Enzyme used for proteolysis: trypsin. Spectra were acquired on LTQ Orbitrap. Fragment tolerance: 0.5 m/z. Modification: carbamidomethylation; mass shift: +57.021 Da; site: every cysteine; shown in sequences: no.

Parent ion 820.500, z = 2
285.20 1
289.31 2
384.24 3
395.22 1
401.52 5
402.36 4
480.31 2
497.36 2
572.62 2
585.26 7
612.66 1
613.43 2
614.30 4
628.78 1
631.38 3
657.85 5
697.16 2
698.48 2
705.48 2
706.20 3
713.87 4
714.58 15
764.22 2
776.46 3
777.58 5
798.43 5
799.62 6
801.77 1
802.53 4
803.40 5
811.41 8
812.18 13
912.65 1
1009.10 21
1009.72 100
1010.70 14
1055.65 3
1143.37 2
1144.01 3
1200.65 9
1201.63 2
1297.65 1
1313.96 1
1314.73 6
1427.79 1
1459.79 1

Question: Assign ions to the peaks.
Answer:
585.26  y4
1009.72  y8
1200.65  y10
1314.73  y11
657.85  y11++
714.58  y12++
631.38  b6
1055.65  b10
1459.79  b13
613.43  b6-H2O
614.30  b6-NH3
811.41  prec-H2O++
812.18  prec-NH3++
1010.70  y8 M+1
1201.63  y10 M+1

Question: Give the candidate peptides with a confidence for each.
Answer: {"LVINGK[+6.0201]PITIFQER[+6.0201]": "99%"}

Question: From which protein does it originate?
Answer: Glyceraldehyde-3-phosphate dehydrogenase (Gapdh, P16858), residues 65 to 78; the same sequence is also encoded elsewhere (other genes: 2).